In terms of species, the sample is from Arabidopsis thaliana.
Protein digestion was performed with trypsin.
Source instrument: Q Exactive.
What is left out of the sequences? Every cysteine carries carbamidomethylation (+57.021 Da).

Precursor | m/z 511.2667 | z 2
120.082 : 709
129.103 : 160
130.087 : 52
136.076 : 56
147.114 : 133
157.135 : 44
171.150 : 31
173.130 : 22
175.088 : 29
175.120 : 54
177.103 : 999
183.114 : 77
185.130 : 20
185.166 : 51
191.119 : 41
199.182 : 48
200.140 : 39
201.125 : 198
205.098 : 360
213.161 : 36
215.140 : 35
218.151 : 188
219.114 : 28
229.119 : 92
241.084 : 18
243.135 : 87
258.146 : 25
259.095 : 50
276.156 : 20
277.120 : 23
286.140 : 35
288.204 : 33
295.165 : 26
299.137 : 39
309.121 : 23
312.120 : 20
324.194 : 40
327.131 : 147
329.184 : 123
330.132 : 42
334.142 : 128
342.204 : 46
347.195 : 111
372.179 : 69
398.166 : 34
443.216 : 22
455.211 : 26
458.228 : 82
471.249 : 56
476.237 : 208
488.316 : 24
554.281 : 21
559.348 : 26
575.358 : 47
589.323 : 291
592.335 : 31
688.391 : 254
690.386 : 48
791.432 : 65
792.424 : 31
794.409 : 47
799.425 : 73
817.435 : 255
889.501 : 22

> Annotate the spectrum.
imm(F) 120.082, y1-H2O 129.103, y1-NH3 130.087, y1 147.114, a2 177.103, VI-CO internal 185.166, y2-H2O 200.140, y2-NH3 201.125, b2 205.098, VI internal 213.161, IE-CO internal 215.140, y2 218.151, EV internal 229.119, EE-H2O internal 241.084, IE internal 243.135, EE internal 259.095, FE internal 277.120, y5^2 295.165, EEA-H2O internal 312.120, EVI-H2O internal 324.194, y3-H2O 329.184, EEA internal 330.132, b3 334.142, EVI internal 342.204, y3 347.195, IEE internal 372.179, IEEA internal 443.216, y4-H2O 458.228, EVIE internal 471.249, y4 476.237, y5 589.323, y6 688.391, y7-H2O 799.425, y7 817.435

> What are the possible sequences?
GFEVIEEAK (99%)